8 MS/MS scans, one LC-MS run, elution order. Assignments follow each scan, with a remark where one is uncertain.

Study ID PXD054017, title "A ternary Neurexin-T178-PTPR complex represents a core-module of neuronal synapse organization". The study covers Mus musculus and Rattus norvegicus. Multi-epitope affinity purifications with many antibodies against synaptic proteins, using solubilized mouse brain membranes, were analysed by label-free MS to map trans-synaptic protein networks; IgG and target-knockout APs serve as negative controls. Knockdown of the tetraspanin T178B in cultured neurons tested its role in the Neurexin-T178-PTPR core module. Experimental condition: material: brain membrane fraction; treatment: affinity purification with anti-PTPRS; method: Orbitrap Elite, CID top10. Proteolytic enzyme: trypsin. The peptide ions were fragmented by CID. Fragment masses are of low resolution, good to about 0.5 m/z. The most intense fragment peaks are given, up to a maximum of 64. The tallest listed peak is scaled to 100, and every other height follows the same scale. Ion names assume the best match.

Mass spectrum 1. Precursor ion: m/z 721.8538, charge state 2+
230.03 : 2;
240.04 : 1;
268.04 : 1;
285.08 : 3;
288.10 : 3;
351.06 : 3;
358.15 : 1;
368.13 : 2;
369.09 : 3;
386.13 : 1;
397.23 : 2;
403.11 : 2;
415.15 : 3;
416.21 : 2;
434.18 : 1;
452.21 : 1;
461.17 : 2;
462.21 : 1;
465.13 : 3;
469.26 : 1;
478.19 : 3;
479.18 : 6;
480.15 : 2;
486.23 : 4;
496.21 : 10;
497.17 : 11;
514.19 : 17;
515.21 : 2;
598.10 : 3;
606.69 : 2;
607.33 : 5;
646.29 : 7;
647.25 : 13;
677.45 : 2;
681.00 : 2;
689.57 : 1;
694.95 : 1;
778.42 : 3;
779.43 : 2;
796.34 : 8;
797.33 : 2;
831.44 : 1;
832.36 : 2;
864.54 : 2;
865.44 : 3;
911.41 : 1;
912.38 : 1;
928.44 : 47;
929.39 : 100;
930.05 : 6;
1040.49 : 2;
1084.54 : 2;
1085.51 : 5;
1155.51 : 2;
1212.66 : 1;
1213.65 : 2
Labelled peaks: y2 = 288.10, y3 = 403.11, y5 = 647.25, y8 = 929.39, y8(2+) = 465.13, y10 = 1085.51, y11 = 1213.65, y11(2+) = 607.33, b2 = 230.03, b4 = 415.15, b5 = 514.19, b8 = 796.34, b11 = 1155.51, b5-18 = 496.21, b5-17 = 497.17, b8-18 = 778.42, a5 = 486.23, a9 = 865.44, b5+i = 515.21, b8-18+i = 779.43, b8+i = 797.33
Rank 1: TQQGVPGQPM[+15.9949]N[+0.9840]LR - confident
Calculated monoisotopic mass: 1441.6984 Da | Cleavages seen: 7 of 12 | Stretches of unproven order: T1-Q2, P6-Q8, P9-M10, L12-R13

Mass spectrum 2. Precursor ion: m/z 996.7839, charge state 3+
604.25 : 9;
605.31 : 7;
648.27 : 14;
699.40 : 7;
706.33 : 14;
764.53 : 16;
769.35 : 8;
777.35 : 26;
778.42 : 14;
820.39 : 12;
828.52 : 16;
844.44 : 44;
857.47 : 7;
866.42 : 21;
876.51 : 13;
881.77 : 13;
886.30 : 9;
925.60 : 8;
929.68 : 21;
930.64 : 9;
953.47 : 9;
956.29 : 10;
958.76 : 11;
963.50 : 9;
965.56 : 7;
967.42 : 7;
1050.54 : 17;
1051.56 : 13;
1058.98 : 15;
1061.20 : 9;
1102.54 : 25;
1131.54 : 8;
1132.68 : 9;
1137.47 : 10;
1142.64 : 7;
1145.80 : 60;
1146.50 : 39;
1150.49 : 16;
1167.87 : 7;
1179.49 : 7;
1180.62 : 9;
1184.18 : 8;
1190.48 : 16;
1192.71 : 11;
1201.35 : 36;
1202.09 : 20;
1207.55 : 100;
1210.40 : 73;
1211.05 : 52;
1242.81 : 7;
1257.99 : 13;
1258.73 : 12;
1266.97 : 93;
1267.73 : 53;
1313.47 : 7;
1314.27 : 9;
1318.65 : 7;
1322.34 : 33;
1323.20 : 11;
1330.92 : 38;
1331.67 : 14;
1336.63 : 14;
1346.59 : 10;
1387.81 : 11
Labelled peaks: y7 = 706.33, y8 = 777.35, y9 = 876.51, y10 = 1050.54, y11 = 1179.49, y14(2+) = 764.53, y15(2+) = 828.52, y17(2+) = 929.68, y21(2+) = 1145.80, y22(2+) = 1210.40, y23(2+) = 1266.97, y24(2+) = 1330.92, b7 = 699.40, b11 = 1131.54, b22(2+) = 1192.71, b8-17 = 769.35, y8+i = 778.42, y10+i = 1051.56
Rank 1: SGALQIESSEESDQGKYEC[+71.0371]VATNSAGTR - likely

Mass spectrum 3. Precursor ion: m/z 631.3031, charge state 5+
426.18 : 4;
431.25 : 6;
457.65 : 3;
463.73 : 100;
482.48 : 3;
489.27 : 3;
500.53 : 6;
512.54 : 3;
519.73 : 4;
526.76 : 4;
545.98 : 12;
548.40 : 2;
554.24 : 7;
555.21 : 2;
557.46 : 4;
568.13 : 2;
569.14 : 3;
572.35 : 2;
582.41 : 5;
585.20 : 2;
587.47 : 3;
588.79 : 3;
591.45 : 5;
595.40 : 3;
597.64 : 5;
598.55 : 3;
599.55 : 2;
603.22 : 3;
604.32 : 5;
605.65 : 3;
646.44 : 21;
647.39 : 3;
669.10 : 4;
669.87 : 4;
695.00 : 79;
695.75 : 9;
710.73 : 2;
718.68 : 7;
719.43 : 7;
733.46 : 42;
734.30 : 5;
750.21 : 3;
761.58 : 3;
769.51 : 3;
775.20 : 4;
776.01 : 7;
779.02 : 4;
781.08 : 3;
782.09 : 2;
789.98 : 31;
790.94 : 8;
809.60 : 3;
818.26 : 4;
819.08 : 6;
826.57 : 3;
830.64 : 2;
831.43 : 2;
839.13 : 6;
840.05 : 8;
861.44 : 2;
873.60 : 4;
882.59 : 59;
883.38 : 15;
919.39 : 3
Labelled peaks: y4 = 426.18, y8 = 861.44, y12(2+) = 646.44, y13(2+) = 695.00, b14(2+) = 733.46, b15(2+) = 789.98, b16(3+) = 545.98, b17(2+) = 882.59
Rank 1: ATGEHASVHEYPGELGQPPGLYPSNHPPGR picked at isotope +1 - probable
Calculated monoisotopic mass: 3150.4908 Da | Cleavages seen: 7 of 29 | Stretches of unproven order: A1-E14, P19-Y22, P23-H26, P27-R30

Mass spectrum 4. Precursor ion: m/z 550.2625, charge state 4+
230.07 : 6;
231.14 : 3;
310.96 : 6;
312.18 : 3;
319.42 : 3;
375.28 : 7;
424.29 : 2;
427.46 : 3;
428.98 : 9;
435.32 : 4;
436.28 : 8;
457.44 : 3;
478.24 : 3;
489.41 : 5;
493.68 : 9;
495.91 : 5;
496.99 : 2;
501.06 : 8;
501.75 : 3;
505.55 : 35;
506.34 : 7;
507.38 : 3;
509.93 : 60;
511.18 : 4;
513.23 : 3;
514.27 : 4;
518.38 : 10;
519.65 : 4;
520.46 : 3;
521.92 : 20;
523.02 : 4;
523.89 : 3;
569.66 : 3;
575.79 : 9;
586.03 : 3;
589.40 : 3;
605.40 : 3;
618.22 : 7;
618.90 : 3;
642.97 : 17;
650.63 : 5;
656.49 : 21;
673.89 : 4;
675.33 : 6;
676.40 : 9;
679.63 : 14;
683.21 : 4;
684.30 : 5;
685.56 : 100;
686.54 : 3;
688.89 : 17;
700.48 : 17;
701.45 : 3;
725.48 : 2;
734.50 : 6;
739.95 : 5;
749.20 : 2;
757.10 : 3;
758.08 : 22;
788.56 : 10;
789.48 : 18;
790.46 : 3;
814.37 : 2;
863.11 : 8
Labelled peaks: y3 = 375.28, y5 = 605.40, y8(2+) = 521.92, y10(2+) = 642.97, y11(2+) = 700.48, y12(2+) = 758.08, y14(2+) = 863.11, y14(3+) = 575.79, y17(3+) = 685.56, b7 = 684.30, b14-18(2+) = 788.56, y7(2+) or y10(3+) = 428.98, y12(3+) or b10-18(2+) = 505.55, y16(3+) or a7 = 656.49
Rank 1: GSSNKPLN[+0.9840]DNQWHNVMISR - unlikely; GSSNKPLNDNQWHN[+0.9840]VMISR - unlikely; GSSNKPLNDNQ[+0.9840]WHNVMISR - unlikely; GSSNKPLNDN[+0.9840]QWHNVMISR - unlikely

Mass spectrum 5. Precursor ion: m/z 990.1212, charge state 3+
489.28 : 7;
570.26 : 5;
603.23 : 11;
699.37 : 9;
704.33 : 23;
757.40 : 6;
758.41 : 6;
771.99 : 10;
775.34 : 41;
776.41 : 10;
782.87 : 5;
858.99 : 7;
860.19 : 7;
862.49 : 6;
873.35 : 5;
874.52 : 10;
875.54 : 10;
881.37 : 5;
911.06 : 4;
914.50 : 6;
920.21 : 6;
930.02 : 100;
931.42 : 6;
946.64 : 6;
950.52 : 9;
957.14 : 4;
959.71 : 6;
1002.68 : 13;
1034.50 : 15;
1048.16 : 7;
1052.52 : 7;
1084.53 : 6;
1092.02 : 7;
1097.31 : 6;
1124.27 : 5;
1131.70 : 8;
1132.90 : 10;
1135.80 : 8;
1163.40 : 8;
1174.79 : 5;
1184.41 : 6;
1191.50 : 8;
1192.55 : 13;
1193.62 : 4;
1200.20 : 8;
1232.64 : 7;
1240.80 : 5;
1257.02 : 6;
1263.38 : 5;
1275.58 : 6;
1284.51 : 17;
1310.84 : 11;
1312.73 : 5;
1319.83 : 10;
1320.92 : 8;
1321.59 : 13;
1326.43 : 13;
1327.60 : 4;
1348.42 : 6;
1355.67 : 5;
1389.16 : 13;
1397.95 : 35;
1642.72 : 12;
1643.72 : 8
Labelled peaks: y5 = 489.28, y6 = 603.23, y7 = 704.33, y8 = 775.34, y9 = 874.52, y10 = 1034.50, y11 = 1163.40, y12 = 1326.43, y20(2+) = 1092.02, y21(2+) = 1135.80, y22(2+) = 1200.20, b6 = 570.26, b7 = 699.37, b9 = 873.35, b12 = 1232.64, b16 = 1642.72, b21(2+) = 1132.90, b24(2+) = 1284.51, b25(2+) = 1319.83, b27(2+) = 1397.95, y8+i = 776.41, y12+i = 1327.60, b16+i = 1643.72
Rank 1: SGALQIESSEETD[-18.0106]QGKYEC[+57.0215]VATNSAGVR - possible; SGALQIESSEET[-18.0106]DQGKYEC[+57.0215]VATNSAGVR - unlikely; SGALQIESSEE[-18.0106]TDQGKYEC[+57.0215]VATNSAGVR - unlikely

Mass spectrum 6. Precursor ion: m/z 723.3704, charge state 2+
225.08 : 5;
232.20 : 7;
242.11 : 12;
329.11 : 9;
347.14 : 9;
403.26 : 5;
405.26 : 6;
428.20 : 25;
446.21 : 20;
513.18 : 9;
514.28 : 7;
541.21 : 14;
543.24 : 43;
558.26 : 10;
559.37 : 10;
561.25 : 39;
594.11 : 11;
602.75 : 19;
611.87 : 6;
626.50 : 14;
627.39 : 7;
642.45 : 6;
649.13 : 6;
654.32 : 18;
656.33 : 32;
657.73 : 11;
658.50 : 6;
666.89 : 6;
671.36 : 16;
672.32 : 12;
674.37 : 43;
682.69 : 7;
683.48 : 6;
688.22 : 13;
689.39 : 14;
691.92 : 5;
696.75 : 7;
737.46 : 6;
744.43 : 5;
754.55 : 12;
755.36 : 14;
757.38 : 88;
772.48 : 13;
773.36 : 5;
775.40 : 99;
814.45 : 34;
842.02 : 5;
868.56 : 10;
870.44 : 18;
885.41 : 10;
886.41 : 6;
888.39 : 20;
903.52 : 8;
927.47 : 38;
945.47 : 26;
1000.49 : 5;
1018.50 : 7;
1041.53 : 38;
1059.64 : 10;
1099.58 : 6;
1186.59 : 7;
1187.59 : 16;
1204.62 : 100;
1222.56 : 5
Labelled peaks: no assignments
Rank 1: no peptide assigned

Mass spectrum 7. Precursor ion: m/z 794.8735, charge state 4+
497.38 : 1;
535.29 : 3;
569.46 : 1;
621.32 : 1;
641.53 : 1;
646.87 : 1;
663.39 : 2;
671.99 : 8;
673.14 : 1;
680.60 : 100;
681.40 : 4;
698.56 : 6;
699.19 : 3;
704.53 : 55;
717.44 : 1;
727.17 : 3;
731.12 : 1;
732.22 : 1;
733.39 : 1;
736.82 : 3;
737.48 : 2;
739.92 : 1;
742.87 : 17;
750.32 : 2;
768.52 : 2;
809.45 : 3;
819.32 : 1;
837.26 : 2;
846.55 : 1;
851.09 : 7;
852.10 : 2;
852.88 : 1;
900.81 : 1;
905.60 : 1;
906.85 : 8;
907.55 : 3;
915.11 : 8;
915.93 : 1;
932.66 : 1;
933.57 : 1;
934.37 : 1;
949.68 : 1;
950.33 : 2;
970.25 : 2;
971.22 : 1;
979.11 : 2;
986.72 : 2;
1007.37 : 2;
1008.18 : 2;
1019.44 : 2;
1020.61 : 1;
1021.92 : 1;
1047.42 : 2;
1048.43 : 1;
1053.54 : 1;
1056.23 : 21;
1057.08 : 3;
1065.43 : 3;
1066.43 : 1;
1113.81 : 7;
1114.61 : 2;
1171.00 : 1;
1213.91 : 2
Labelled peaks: y14(2+) = 851.09, y15(2+) = 915.11, y18(2+) = 1056.23, y18(3+) = 704.53, y19(3+) = 742.87, b9 = 1065.43, b9+i = 1066.43
Rank 1: LSQEYESIDPGQ[+0.9840]QFTWEHSNLEANKPK - unlikely; LSQEYESIDPGQQ[+0.9840]FTWEHSNLEANKPK - unlikely; LSQEYESIDPGQQFTWEHSNLEAN[+0.9840]KPK - unlikely; LSQEYESIDPGQQFTWEHSN[+0.9840]LEANKPK - unlikely

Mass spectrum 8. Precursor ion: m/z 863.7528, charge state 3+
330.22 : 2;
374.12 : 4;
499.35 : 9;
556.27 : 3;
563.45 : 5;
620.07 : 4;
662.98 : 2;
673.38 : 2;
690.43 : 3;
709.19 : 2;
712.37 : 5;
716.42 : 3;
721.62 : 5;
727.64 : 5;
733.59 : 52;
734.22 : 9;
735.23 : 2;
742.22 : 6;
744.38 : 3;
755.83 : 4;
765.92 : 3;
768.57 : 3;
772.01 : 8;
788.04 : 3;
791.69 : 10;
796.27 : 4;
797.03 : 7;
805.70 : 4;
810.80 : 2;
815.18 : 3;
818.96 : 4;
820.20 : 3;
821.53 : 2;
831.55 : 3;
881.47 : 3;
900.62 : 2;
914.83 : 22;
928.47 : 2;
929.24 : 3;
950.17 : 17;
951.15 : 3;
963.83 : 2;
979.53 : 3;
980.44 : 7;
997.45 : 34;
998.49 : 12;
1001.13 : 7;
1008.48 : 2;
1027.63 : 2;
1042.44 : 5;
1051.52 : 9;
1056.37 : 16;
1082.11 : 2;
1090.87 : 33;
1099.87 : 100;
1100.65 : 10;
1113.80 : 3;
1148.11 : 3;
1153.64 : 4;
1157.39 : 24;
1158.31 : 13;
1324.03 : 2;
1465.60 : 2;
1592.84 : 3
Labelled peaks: y4 = 556.27, y8 = 997.45, y8(2+) = 499.35, y9(2+) = 563.45, y10(2+) = 620.07, y13(2+) = 791.69, y15(2+) = 914.83, y16(2+) = 950.17, y18(2+) = 1051.52, y19(2+) = 1099.87, y20(2+) = 1157.39, b9 = 1008.48, b14 = 1592.84, b14(2+) = 797.03, y8-18 = 979.53, b3-18 = 374.12, b6-18 = 673.38, b7-18 = 744.38, a7 = 734.22, y8+i = 998.49
Rank 1: T[+27.9949]FDPTTAFVVEDLKPNTEYAFR - possible; [+27.9949]-TFDPTTAFVVEDLKPNTEYAFR - unlikely